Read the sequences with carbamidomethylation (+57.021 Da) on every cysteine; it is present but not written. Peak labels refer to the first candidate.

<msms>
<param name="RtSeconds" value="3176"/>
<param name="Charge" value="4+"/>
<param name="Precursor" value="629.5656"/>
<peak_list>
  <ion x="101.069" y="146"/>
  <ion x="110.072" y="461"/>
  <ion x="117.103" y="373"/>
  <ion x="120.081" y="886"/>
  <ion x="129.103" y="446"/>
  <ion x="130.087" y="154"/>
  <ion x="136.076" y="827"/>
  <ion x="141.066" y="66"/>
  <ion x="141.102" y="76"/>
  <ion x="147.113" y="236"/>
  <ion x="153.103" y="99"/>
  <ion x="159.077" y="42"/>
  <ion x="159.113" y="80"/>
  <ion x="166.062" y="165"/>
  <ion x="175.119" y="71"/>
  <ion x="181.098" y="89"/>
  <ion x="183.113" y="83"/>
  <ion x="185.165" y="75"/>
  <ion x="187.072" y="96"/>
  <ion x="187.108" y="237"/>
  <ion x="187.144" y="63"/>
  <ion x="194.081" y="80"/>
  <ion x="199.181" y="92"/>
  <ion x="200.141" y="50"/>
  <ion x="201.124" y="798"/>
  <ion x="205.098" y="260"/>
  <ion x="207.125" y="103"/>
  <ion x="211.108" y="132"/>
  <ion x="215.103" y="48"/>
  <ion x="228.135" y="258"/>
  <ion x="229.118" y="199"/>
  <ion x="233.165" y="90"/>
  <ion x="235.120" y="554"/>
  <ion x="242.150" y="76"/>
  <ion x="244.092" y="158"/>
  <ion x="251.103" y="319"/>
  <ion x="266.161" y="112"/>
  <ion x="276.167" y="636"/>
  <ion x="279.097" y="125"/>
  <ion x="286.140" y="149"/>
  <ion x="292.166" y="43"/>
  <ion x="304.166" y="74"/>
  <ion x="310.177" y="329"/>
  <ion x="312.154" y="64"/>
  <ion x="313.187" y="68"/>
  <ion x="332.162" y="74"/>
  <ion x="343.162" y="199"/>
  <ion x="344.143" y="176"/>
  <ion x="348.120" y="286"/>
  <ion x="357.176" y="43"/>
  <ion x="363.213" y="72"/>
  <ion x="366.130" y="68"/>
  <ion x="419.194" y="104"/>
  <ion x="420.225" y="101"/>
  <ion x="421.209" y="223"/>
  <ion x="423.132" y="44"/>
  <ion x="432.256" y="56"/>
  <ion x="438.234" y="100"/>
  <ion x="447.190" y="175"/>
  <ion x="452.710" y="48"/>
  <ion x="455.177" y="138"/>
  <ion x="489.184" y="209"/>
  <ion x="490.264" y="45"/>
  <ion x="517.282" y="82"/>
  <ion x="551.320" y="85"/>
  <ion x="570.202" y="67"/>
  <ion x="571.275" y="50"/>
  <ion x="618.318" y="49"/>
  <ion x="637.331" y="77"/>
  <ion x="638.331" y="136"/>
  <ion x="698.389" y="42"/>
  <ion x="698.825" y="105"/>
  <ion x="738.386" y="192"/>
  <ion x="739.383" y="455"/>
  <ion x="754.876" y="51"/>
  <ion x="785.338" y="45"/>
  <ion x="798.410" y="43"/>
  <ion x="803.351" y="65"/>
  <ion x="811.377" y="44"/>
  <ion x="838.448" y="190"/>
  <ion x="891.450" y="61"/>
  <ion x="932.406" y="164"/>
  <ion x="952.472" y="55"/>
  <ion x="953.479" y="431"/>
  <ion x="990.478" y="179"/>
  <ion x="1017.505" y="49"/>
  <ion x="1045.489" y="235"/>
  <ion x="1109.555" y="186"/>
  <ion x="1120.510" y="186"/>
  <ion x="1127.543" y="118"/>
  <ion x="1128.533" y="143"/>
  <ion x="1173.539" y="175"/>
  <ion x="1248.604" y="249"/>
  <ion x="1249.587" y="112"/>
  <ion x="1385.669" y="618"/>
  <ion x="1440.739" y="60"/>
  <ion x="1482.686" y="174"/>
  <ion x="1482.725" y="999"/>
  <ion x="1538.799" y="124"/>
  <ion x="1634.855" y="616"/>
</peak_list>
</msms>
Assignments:
147.11 → y1
310.18 → y2
438.23 → y3
551.32 → y4
698.39 → y5
1120.51 → y8
1248.60 → y9
1385.67 → y10
1482.73 → y11
798.41 → y12^2
891.45 → y14^2
228.14 → b2
343.16 → b3
571.28 → b5
129.10 → y1-H2O
130.09 → y1-NH3
292.17 → y2-H2O
420.23 → y3-H2O
421.21 → y3-NH3
211.11 → b2-NH3
803.35 → b7-H2O
200.14 → a2
344.14 → int. DID
348.12 → int. DYS-H2O
357.18 → int. QDI
363.21 → int. PHK
366.13 → int. DYS
423.13 → int. DCF
455.18 → int. CFF
570.20 → int. DCFF
785.34 → int. PHKDCF
110.07 → Imm-H
120.08 → Imm-F
136.08 → Imm-Y
Hits:
  VQDIDYSVIPHKDCFFIQYK | 99%
Modifications: only the fixed ones
Elemental formula: C117H171N27O33S
Theoretical neutral mass: 2514.2253 Da
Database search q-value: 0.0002
Protein: Protease 2 (ptrB, S5ZKZ4)
Residues: 302-321
Neutral mass: 2514.233 Da

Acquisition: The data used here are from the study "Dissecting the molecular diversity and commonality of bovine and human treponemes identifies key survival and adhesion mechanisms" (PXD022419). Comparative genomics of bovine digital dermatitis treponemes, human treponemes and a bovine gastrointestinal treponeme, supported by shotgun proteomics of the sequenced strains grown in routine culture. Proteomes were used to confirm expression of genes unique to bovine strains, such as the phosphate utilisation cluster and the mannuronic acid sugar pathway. Experimental condition: organism: Treponema pedis; material: cell pellet. Proteolysis: trypsin. Note that the instrument was Q Exactive.